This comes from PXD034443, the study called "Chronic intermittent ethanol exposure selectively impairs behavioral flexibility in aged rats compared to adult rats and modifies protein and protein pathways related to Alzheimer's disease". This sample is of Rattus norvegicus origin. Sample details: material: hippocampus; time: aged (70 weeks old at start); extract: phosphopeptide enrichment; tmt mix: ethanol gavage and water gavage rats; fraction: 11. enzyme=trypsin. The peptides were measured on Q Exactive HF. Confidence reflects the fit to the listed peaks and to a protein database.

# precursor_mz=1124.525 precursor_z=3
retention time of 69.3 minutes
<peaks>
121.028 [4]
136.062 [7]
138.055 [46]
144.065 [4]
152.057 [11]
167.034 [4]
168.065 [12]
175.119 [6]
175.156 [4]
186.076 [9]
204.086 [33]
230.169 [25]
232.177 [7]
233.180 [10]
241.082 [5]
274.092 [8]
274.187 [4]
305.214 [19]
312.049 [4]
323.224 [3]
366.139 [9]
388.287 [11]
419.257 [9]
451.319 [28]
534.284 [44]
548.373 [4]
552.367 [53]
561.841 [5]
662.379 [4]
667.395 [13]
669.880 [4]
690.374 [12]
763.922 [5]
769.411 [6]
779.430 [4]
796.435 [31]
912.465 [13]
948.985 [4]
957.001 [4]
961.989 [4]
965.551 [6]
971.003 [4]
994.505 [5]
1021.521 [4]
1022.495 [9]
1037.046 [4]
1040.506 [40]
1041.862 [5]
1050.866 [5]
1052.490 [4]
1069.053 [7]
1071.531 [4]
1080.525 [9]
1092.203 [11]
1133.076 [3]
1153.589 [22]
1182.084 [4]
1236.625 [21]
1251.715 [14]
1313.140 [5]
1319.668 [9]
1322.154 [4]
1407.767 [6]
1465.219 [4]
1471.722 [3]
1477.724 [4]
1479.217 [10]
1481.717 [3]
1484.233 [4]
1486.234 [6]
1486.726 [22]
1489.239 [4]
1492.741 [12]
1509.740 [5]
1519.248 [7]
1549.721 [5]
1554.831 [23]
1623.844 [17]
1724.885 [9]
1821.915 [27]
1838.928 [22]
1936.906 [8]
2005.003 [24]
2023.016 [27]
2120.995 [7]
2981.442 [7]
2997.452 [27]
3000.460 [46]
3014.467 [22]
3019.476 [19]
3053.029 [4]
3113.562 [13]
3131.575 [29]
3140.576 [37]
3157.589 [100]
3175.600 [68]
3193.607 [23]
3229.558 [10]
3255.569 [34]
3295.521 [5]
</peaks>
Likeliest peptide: (tmtpro)-NDGVK(tmtpro)ESSES(ph)TNTT(ph)IEDEDTK(tmtpro) (70%); (tmtpro)-NDGVK(tmtpro)ESSEST(ph)NTT(ph)IEDEDTK(tmtpro) (10%); (tmtpro)-NDGVK(tmtpro)ESS(ph)ESTNTT(ph)IEDEDTK(tmtpro) (5%); (tmtpro)-NDGVK(tmtpro)ESSES(ph)TNT(ph)TIEDEDTK(tmtpro) (5%)
Same sequence; the site is what is uncertain.
Observed mass: 3370.553 Da
Explained peaks for the leading candidate: y1 451.319 | y2 552.367 | y3 667.395 | y4 796.435 | y6 1040.506 | y7 1153.589 | b1 419.257 | b2 534.284 | b4 690.374 | b5++ 561.841 | b6 1251.715 | b7++ 669.880 | b9 1554.831 | b12 1936.906 | y6-H2O 1022.495 | y8-H3PO4 1236.625 | b8-H2O 1407.767 | b10-H3PO4 1623.844 | b11-H3PO4 1724.885 | b12-H3PO4 1838.928 | b14-H3PO4 2120.995 | a4 662.379 | whole tag 305.214